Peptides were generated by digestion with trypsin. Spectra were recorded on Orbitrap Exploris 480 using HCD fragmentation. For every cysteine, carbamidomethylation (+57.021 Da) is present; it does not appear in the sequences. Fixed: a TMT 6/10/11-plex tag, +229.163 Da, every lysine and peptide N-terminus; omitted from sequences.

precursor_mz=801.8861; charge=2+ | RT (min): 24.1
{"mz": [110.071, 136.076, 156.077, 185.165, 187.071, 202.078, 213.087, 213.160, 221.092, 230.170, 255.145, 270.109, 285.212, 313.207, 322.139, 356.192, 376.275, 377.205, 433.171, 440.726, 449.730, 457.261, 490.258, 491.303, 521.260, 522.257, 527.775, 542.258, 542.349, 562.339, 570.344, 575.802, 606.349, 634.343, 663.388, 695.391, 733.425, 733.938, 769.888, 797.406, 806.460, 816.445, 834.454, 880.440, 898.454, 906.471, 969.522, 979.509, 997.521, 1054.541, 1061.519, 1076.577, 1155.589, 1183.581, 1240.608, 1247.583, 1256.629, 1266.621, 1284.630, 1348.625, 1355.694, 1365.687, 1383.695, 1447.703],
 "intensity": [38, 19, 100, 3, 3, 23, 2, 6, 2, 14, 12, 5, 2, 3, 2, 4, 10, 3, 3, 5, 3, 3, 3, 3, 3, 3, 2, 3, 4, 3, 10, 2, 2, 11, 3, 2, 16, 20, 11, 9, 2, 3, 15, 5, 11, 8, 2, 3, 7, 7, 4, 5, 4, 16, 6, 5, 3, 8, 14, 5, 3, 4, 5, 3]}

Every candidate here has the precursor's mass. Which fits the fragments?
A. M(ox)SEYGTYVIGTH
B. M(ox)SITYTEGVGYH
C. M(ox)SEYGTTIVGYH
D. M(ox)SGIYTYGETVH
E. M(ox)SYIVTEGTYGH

Choice D, M(ox)SGIYTYGETVH.

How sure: near certain
Peak assignments: H immonium = 110.071, Y immonium = 136.076, y1 = 156.077, internal GE = 187.071, internal YG = 221.092, cleaved tag = 230.170, y2 = 255.145, internal TYG = 322.139, y3 = 356.192, b1 = 377.205, b3-CH4SO = 457.261, b3 = 521.260, y5 = 542.258, b4-CH4SO = 570.344, a4 = 606.349, b4 = 634.343, prec-CH4SO++ = 769.888, b5 = 797.406, b6-CH4SO = 834.454, b6-H2O = 880.440, b6 = 898.454, b7-CH4SO = 997.521, b8-CH4SO = 1054.541, b7 = 1061.519, b9-CH4SO = 1183.581, b9 = 1247.583, b10-CH4SO = 1284.630, b10 = 1348.625, b11-CH4SO = 1383.695, b11 = 1447.703